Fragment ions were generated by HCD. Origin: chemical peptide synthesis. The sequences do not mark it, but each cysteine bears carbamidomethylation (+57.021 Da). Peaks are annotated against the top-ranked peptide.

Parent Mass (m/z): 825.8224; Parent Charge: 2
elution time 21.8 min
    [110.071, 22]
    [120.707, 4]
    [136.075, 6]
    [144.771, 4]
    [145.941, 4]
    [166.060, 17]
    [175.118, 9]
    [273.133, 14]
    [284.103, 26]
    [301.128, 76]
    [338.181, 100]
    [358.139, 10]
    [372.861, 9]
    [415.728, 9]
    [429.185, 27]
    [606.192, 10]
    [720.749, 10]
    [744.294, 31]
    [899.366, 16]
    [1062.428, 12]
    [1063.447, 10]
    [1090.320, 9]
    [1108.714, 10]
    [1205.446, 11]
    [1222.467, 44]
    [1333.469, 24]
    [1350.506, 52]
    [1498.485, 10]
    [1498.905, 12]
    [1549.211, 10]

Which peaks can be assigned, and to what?
| m/z | ion |
|---|---|
| 110.071 | immonium H |
| 136.075 | immonium Y |
| 175.118 | y1 |
| 273.133 | a2 |
| 301.128 | b2 |
| 338.181 | y2 |
| 429.185 | b3 |
| 744.294 | y12^2 |
| 899.366 | y8 |
| 1062.428 | y9 |
| 1205.446 | y10-17 |
| 1222.467 | y10 |
| 1333.469 | y11-17 |
| 1350.506 | y11 |

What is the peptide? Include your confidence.
YHQCYNGSGMDYR (very high)